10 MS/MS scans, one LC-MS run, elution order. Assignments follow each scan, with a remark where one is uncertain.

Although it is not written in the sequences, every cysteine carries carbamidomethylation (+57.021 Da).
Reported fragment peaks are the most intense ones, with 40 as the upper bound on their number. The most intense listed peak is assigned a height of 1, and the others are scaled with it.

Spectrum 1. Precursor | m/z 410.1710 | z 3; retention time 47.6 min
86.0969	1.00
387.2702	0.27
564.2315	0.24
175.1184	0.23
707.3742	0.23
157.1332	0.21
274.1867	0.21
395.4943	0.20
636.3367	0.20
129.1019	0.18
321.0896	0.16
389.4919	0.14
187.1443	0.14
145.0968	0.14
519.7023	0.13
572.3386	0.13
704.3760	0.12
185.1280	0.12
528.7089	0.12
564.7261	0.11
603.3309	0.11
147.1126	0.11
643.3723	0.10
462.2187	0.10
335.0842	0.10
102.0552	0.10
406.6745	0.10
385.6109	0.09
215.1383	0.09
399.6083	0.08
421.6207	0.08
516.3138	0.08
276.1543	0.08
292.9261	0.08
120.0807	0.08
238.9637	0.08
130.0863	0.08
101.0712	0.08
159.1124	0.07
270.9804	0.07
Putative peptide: TAEDEEELVR, carrying a calcium ion in place of two protons (+37.947 Da) at an undetermined site (90%)
From protein: Oligoendopeptidase F (BATR1942_14395, A0ABN3ZHZ2) | Position in protein: 51-60 | Observed mass: 1227.491 Da
What each peak is:
86.0969,Imm-L/I
102.0552,Imm-E
145.0968,a2
175.1184,y1
274.1867,y2
387.2702,y3
406.6745,y6^2
516.3138,y4
519.7023,y8-H2O^2
528.7089,y8^2
564.2315,y9^2

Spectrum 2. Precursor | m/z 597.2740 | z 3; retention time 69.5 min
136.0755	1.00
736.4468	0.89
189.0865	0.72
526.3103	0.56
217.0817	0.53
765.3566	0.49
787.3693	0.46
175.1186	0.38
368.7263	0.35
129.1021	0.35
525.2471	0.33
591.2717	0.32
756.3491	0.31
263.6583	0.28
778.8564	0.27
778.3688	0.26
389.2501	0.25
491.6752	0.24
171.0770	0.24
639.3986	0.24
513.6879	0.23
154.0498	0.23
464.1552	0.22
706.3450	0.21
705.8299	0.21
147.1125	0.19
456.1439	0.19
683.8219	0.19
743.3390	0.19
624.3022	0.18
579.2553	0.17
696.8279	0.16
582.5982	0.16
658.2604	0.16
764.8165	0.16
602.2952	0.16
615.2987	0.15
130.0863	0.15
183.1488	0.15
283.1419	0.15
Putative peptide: SEYYSEGTVPLHTLR with a calcium ion in place of two protons (+37.947 Da) (unlocalised) (90%)
From protein: Small ribosomal subunit protein uS3 (rpsC, A0ABM5M3U0) | Position in protein: 164-178 | Observed mass: 1788.800 Da
What each peak is:
136.0755,Imm-Y
175.1186,y1
189.0865,a2
217.0817,b2
263.6583,y4^2
368.7263,y6^2
389.2501,y3
525.2471,y13^3
526.3103,y4
591.2717,p-H2O^3
615.2987,y11-H2O^2
624.3022,y11^2
639.3986,y5
696.8279,y12-H2O^2
736.4468,y6
778.3688,y13-H2O^2
778.8564,y13-NH3^2
787.3693,y13^2

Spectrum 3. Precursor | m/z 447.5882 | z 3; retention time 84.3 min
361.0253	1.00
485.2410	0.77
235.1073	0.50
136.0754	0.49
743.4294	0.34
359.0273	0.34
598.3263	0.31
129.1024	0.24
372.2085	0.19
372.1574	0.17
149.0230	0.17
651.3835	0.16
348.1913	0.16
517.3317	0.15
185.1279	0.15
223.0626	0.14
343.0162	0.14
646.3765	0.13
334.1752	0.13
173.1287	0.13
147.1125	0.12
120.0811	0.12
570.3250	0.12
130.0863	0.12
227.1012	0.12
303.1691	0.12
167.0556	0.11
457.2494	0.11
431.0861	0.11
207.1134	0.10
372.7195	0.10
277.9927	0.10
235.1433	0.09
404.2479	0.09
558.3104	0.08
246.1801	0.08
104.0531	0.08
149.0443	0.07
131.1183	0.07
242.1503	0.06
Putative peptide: M(+15.99)LE(-18.01)LLPEIKEK (85%); other (15%)
Modified residues: oxidation on M1 and dehydration on E3 | Elemental formula: C61H105N13O18S | From protein: Imidazolonepropionase (hutI, A0ABN3ZFY3) | Position in protein: 202-212 | Observed mass: 1339.743 Da | Order taken from the database: M1-E3, K9-E10
What each peak is:
104.0531,Imm-M
129.1024,y1-H2O
130.0863,y1-NH3
147.1125,y1
372.1574,b3
404.2479,y3
457.2494,a4
485.2410,b4
517.3317,y4
598.3263,b5
646.3765,y5
743.4294,y6

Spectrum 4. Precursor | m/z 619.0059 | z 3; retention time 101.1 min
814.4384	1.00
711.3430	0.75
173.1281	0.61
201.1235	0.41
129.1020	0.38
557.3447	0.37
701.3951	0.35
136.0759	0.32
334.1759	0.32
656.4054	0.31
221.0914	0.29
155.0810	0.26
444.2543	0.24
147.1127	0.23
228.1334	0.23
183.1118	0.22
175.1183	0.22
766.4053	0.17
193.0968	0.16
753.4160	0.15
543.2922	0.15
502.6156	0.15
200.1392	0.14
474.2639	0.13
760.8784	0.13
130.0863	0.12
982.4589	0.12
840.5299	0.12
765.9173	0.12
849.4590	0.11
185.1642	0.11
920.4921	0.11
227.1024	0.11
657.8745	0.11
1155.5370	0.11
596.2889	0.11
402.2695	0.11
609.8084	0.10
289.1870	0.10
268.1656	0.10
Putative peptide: unknown
Observed mass: 1853.996 Da

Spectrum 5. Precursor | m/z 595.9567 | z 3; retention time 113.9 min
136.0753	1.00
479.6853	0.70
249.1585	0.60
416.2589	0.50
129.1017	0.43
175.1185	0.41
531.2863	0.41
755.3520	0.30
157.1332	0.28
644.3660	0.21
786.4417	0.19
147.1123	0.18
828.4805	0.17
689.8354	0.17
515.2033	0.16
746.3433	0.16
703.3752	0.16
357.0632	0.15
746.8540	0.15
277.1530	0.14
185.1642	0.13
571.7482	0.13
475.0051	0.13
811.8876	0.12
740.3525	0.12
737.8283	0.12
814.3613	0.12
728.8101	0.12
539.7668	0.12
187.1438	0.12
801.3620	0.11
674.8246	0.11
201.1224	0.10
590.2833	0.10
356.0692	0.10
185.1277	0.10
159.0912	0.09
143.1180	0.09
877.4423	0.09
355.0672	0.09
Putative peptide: YLMGVGSPDALIDGALR with a calcium ion in place of two protons (+37.947 Da); the site is not settled (90%)
From protein: Queuine tRNA-ribosyltransferase (tgt, A0ABM5LZK4) | Position in protein: 248-264 | Observed mass: 1784.848 Da
What each peak is:
136.0753,Imm-Y
157.1332,int AL-CO
175.1185,y1
185.1277,int AL
249.1585,a2
277.1530,b2
416.2589,y4
531.2863,y5
539.7668,y10^2
590.2833,p-NH3^3
644.3660,y6
689.8354,y14^2
746.3433,y15-H2O^2
746.8540,y15-NH3^2
755.3520,y15^2
811.8876,y16^2
828.4805,y8

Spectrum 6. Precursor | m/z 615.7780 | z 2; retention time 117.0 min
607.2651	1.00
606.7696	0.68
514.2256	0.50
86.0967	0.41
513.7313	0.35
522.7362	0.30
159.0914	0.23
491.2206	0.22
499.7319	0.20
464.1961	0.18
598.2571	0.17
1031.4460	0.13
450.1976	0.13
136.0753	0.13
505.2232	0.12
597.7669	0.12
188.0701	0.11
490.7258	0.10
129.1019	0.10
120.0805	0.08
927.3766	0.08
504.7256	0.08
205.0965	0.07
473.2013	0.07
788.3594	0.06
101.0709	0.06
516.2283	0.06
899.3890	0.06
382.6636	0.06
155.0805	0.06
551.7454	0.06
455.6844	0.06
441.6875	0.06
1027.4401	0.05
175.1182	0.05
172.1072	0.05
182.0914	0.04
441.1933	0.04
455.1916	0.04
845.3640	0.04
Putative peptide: QAGGEVLAYVW with a calcium ion in place of two protons (+37.947 Da); the site is not settled (30%); other (70%)
Observed mass: 1229.541 Da
What each peak is:
86.0967,Imm-L/I
101.0709,a1
136.0753,Imm-Y
159.0914,Imm-W
172.1072,a2
182.0914,b2-H2O
205.0965,y1
606.7696,p-H2O^2
607.2651,p-NH3^2
899.3890,y7-H2O
927.3766,b9
1031.4460,y9

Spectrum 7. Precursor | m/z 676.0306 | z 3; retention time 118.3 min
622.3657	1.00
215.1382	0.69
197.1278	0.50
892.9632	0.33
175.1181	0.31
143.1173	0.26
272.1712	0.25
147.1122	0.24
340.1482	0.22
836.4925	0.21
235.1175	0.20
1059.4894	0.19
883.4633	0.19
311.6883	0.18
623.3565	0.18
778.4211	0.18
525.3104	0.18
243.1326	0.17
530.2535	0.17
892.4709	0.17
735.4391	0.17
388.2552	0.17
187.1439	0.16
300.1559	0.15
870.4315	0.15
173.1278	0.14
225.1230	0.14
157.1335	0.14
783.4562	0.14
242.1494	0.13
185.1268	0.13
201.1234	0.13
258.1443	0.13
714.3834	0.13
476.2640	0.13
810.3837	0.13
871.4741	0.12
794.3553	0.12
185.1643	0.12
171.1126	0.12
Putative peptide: ELDLEQVVELTLPHLQK, carrying a sodium ion in place of a proton (+21.982 Da) at an undetermined site (90%)
From protein: Glutamate--tRNA ligase (gltX, A0ABN3ZL38) | Position in protein: 331-347 | Observed mass: 2025.070 Da
What each peak is:
147.1122,y1
215.1382,a2
225.1230,b2-H2O
235.1175,int PH
242.1494,int LQ
243.1326,b2
258.1443,y2-NH3
311.6883,y5^2
340.1482,b3-H2O
388.2552,y3
525.3104,y4
622.3657,y5
735.4391,y6
778.4211,y13^2
836.4925,y7
883.4633,y15-H2O^2
892.4709,y15^2
1059.4894,b9-H2O

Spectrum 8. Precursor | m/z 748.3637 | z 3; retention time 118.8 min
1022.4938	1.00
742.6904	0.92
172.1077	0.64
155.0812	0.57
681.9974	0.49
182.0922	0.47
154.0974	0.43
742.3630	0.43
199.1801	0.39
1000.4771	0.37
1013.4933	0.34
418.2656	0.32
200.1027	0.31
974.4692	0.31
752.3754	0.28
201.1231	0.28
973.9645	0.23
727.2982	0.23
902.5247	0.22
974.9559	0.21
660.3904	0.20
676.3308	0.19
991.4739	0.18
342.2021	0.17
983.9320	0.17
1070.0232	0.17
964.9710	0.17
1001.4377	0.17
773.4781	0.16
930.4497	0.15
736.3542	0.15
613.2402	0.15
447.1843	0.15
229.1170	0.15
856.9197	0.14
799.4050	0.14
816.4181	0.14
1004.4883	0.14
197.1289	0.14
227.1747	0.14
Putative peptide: QAPSFDQLSTEVEILETGIK with a calcium ion in place of two protons (+37.947 Da) (unlocalised) (90%)
From protein: ATP synthase subunit beta (atpD, A0ABM5M1Y4) | Position in protein: 121-140 | Observed mass: 2242.069 Da
What each peak is:
172.1077,a2
182.0922,b2-H2O
199.1801,int IL-CO
200.1027,b2
201.1231,y4-NH3^2
227.1747,int IL
229.1170,int VE
342.2021,int VEI
418.2656,y4
447.1843,int PSFD
660.3904,y6
681.9974,y18^3
742.3630,p-H2O^3
742.6904,p-NH3^3
773.4781,y7
799.4050,y14^2
856.9197,y15^2
902.5247,y8
930.4497,y16^2
964.9710,y17-H2O^2
973.9645,y17^2
974.4692,b9
1013.4933,y18-H2O^2
1022.4938,y18^2

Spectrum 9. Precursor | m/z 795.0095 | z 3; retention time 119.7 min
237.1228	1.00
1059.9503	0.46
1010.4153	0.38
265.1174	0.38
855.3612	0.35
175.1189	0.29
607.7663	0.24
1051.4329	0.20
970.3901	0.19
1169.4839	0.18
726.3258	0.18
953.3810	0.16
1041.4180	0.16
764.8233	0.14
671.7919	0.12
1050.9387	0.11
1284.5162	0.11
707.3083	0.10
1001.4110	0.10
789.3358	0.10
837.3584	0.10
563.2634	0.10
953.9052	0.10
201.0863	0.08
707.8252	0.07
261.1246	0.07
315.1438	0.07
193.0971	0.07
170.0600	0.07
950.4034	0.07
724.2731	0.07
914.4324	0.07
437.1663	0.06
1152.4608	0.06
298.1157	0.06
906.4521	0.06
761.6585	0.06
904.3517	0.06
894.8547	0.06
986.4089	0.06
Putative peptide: TYVNVEEILDQADEYMQER + a potassium ion in place of a proton (+37.956 Da) (site open) (90%)
From protein: Spore photoproduct lyase (BATR1942_04730, A0ABM5LVC8) | Position in protein: 112-130 | Observed mass: 2382.007 Da
What each peak is:
175.1189,y1
237.1228,a2
265.1174,b2
563.2634,y4
726.3258,y5
789.3358,p-NH3^3
837.3584,y6-H2O
855.3612,y6
894.8547,y14-H2O^2
953.3810,y7-NH3
970.3901,y7
986.4089,b8
1001.4110,y16-H2O^2
1010.4153,y16^2
1041.4180,y8
1050.9387,y17-H2O^2
1051.4329,y17-NH3^2
1059.9503,y17^2
1152.4608,y9-NH3
1169.4839,y9
1284.5162,y10

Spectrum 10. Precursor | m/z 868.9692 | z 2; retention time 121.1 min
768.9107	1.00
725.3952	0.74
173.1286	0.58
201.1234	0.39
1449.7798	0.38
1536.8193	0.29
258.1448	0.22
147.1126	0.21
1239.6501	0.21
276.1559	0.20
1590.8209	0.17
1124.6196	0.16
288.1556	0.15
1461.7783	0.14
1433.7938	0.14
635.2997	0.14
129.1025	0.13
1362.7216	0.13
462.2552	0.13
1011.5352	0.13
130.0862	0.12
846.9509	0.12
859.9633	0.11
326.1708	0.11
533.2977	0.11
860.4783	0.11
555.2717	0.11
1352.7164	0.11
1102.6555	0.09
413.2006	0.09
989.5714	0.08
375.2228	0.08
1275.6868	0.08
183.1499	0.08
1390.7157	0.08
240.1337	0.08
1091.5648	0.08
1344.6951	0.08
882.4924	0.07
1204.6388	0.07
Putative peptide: TVSPLDIETIIASVEK and a sodium ion in place of a proton (+21.982 Da), position not fixed by the fragments (90%)
From protein: Pyruvate dehydrogenase (E1 subunit beta) (BATR1942_05065, A0ABN3ZBK5) | Position in protein: 238-253 | Observed mass: 1735.924 Da
What each peak is:
129.1025,y1-H2O
130.0862,y1-NH3
147.1126,y1
173.1286,a2
201.1234,b2
258.1448,y2-H2O
276.1559,y2
288.1556,b3
375.2228,y3
462.2552,y4
533.2977,y5
635.2997,b6
725.3952,y13^2
768.9107,y14^2
859.9633,p-H2O^2
1091.5648,b10
1102.6555,y10
1204.6388,b11
1239.6501,y11
1275.6868,b12
1344.6951,b13-H2O
1352.7164,y12
1362.7216,b13
1433.7938,a14
1449.7798,y13
1461.7783,b14
1536.8193,y14
1590.8209,b15

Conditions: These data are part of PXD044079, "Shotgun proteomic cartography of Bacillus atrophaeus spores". This sample is of Bacillus atrophaeus ATCC 9372 origin. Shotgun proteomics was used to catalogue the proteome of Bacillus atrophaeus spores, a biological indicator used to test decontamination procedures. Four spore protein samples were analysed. Sample details: strain: ATCC 9372; material: spores; extract: SDS-PAGE single band, trypsin digest. The proteins had been digested by trypsin. Measurements were performed with Q Exactive HF as the instrument.